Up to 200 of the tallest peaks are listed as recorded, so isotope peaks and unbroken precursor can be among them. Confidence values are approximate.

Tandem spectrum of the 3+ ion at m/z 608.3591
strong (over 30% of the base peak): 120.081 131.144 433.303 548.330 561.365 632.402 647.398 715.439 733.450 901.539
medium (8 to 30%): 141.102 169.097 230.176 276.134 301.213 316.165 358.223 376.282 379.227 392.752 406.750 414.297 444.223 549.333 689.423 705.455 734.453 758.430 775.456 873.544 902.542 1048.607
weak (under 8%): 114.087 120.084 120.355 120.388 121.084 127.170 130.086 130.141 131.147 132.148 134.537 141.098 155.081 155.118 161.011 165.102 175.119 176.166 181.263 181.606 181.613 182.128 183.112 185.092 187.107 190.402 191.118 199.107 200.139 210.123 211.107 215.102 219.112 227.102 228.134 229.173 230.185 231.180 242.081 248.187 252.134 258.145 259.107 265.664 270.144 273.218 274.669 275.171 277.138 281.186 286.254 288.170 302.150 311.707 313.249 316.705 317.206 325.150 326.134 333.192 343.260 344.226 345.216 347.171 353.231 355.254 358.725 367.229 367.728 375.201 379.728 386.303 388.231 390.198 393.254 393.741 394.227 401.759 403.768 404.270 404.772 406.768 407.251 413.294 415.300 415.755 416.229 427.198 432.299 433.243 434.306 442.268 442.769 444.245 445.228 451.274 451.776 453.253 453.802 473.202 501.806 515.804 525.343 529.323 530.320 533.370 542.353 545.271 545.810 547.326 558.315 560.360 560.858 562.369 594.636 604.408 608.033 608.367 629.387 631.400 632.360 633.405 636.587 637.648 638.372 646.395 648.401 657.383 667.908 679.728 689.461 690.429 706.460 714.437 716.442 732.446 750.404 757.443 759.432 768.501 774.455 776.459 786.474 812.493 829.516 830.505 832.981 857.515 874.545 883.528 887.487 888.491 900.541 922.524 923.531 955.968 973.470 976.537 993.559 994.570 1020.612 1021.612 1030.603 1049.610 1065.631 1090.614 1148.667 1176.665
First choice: [+229.1629]-AIFATPAFQVDGK[+229.1629]
Posterior probability: 99%
Calculated monoisotopic mass: 1822.0395 Da | Precursor error: +8.8 ppm | Bonds covered: 12 of 12 | Protein: Periplasmic chaperone PpiD (ppiD, P0ADY1) | Position in protein: 120-132
Matched peaks:
mz,ion
548.330,y3
733.450,b5
433.303,y2
131.144,reporter
647.398,y4
632.402,b4
901.539,b7
120.081,immonium F
715.439,b5-H2O
561.365,b3
414.297,b2
169.097,internal-PA
775.456,y5
301.213,b1
734.453,b5 M+1
758.430,y5-NH3
376.282,y1
549.333,y3 M+1
1048.607,b8
141.102,internal-PA-CO
873.544,a7
705.455,a5
379.227,y5-H2O++
902.542,b7 M+1
648.401,y4 M+1
633.405,b4 M+1
434.306,y2 M+1
922.524,y6
716.442,b5-H2O M+1
562.369,b3 M+1
386.303,a2
812.493,b6-H2O
533.370,a3
530.320,y3-H2O
1020.612,a8
604.408,a4
130.141,reporter
273.218,a1
200.139,internal-QV-CO
757.443,y5-H2O
759.432,y5-NH3 M+1
993.559,y7
776.459,y5 M+1
1176.665,b9
1049.610,b8 M+1
976.537,y7-NH3
629.387,y4-H2O
874.545,a7 M+1
883.528,b7-H2O
415.300,b2 M+1
830.505,b6
265.664,y3-H2O++
199.107,internal-TP
132.148,reporter M+1
228.134,internal-QV
1090.614,y8
187.107,internal-VD-CO
131.147,reporter
274.669,y3++
1021.612,a8 M+1
215.102,internal-VD
379.728,y5-H2O++ M+1
923.531,y6 M+1
388.231,y5++
706.460,a5 M+1
1030.603,b8-H2O
994.570,y7 M+1
453.253,y6-NH3++
545.810,y8++

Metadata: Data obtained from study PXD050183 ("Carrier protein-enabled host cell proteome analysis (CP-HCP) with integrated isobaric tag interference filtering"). Sample: Escherichia coli. Conditions of this sample: strain: DH5-alpha; material: cell lysate digest; medium: LB broth. Cleavage enzyme: trypsin. The spectra come from Orbitrap Fusion, and fragmentation was by HCD.